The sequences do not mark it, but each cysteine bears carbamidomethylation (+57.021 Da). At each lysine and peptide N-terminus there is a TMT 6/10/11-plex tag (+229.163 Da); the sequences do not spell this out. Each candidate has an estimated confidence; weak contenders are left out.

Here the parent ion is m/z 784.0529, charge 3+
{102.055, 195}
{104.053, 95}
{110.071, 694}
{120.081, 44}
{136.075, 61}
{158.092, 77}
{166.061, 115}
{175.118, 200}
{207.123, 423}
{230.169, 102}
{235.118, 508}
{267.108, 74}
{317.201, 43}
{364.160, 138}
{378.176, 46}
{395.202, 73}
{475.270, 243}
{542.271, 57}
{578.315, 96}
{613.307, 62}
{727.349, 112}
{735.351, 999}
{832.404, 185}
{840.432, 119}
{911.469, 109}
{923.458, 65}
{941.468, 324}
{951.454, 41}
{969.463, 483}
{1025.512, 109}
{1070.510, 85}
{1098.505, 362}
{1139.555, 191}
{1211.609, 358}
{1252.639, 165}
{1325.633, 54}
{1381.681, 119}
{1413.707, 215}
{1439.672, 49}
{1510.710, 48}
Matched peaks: 175.12 (y1+ +R), 395.20 (y3+ +GY), 542.27 (y4+ +F), 613.31 (y5+ +A), 727.35 (y6+ +N), 840.43 (y7+ +L), 911.47 (y8+ +A), 1025.51 (y9+ +N), 1139.56 (y10+ +N), 1252.64 (y11+ +L), 1381.68 (y12+ +E), 317.20 (b1+ +S), 475.27 (b3+ +GT), 735.35 (b5+ +ME), 832.40 (b6+ +P), 969.46 (b7+ +H), 1098.51 (b8+ +E), 1325.63 (b10+ +LN), 1439.67 (b11+ +N), 1510.71 (b12+ +A), 158.09 (y1-NH3+), 378.18 (y3-NH3+), 951.45 (b7-H2O+), 941.47 (a7+), 1070.51 (a8+), 207.12 (int. PH-CO), 235.12 (int. PH), 267.11 (int. HE), 364.16 (int. EPH), 102.06 (E immonium), 104.05 (M immonium), 110.07 (H immonium), 120.08 (F immonium), 136.08 (Y immonium), 230.17 (intact tag)
Best match: SGTMEPHELNNALNAFGYR (99%)
Modifications: only the fixed ones
Calculated mass: 2349.1375 Da
Precursor error: -0.3 ppm
Share of listed intensity explained: 89%
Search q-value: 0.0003
Source protein: EF-hand domain-containing protein (NEMVEDRAFT_v1g81972, A7RI54)
Position in protein: 86-104
Order taken from the database: G2-T3, M4-E5, G17-Y18

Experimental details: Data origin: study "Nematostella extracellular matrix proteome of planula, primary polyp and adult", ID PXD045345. Biological source: Nematostella vectensis. The study defines the extracellular matrix proteome (matrisome) of the sea anemone Nematostella vectensis and how it changes across life stages. Decellularized mesoglea from planula larvae (3 dpf), primary polyps (10 dpf) and adults was analysed in biological triplicates by TMT9plex quantitative proteomics with high pH fractionation. Sample conditions: material: decellularized mesoglea (extracellular matrix). Protease: trypsin. Measurements were performed with Q Exactive as the instrument.